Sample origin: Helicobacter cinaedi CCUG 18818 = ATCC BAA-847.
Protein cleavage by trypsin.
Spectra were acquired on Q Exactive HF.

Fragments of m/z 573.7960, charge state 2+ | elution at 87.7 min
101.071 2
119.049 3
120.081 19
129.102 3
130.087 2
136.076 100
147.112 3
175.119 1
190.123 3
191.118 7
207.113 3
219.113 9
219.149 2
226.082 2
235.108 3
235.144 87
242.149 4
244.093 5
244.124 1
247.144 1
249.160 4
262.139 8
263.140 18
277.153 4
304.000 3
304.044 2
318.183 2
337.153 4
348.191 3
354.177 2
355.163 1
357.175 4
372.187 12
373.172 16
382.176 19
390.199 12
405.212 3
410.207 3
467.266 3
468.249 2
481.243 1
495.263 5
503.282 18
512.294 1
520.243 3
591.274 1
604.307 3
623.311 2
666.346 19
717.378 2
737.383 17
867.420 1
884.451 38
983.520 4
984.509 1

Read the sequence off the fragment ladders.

The 2+ precursor at m/z 573.7960 corresponds to a neutral mass of 1145.577 Da.

y fragments, read from the C-terminus, starting with one water and one proton (19.018):
y1 147.112: +128.094 = K
y2 262.139: +115.027 = D
y3 390.199: +128.060 = Q
y4 503.282: +113.083 = L/I
y5 666.346: +163.064 = Y
y6 737.383: +71.037 = A
y7 884.451: +147.068 = F
y8 983.520: +99.069 = V
The gap from the last y ion to the whole peptide (MH+) is 163.06, which corresponds to Y

b fragments, read from the N-terminus, starting with one proton (1.007):
b2 263.140: +262.133 = a gap that may be V + Y (this step gives no order)
b3 410.207: +147.067 = F
b4 481.243: +71.036 = A

The peptide comes out as YVFAYLQDK, calculated mass 1145.576 Da. The steps do not tell L from I, so the letters chosen there are not shown by the ladders.

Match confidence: confident
Peaks accounted for: 147.112 is y1, 262.139 is y2, 390.199 is y3, 503.282 is y4, 666.346 is y5, 737.383 is y6, 884.451 is y7, 983.520 is y8, 263.140 is b2, 410.207 is b3, 481.243 is b4, 129.102 is y1-H2O, 130.087 is y1-NH3, 372.187 is y3-H2O, 373.172 is y3-NH3, 867.420 is y7-NH3, 235.144 is a2, 191.118 is int. FA-CO, 207.113 is int. AY-CO, 219.113 is int. FA, 219.149 is int. VF-CO, 235.108 is int. AY, 242.149 is int. LQ, 244.093 is int. QD, 247.144 is int. VF, 249.160 is int. YL-CO, 277.153 is int. YL, 318.183 is int. VFA, 348.191 is int. AYL, 357.175 is int. LQD, 382.176 is int. FAY, 405.212 is int. YLQ, 495.263 is int. FAYL, 520.243 is int. YLQD, 101.071 is imm(Q), 120.081 is imm(F), 136.076 is imm(Y)